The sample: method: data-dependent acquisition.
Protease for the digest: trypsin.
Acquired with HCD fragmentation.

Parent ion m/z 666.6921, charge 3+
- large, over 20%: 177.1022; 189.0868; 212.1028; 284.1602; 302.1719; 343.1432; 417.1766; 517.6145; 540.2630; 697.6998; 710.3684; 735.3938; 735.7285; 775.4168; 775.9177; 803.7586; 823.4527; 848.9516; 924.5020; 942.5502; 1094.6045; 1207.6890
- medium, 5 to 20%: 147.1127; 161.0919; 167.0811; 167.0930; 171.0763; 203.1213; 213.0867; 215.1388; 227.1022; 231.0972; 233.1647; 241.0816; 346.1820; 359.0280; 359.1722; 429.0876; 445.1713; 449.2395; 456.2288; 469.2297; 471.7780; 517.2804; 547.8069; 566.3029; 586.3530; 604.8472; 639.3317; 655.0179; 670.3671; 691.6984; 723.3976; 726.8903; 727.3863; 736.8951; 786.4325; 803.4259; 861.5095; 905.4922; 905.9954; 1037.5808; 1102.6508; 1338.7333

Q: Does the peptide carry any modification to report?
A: Yes, it carries carbamidomethylation on H15.

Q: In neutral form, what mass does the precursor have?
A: (m/z − 1.00728) × 3 = 1997.054 Da.

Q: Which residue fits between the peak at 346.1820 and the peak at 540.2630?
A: The match is histidine (H) with carbamidomethylation: gap 194.0810, residue mass 194.0804.

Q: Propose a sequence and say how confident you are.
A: STIFPNMIGLTIAVH[+57.0215]NGR
Confidence: 90%

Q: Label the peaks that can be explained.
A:
161.0919 a2
171.0763 b2-H2O
189.0868 b2
212.1028 internal PN
215.1388 internal TI
284.1602 b3-H2O
302.1719 b3
343.1432 internal PNM
346.1820 y3
359.1722 internal FPN
449.2395 b4
456.2288 internal PNMI
540.2630 y4
547.8069 y10(2+)
566.3029 y15(3+)
639.3317 y5
710.3684 y6
726.8903 y13(2+)
727.3863 y13(2+) isotope
775.4168 y14(2+)
775.9177 y14(2+) isotope
823.4527 y7
848.9516 y15(2+)
905.4922 y16(2+)
905.9954 y16(2+) isotope
924.5020 y8
1037.5808 y9
1094.6045 y10
1207.6890 y11
1338.7333 y12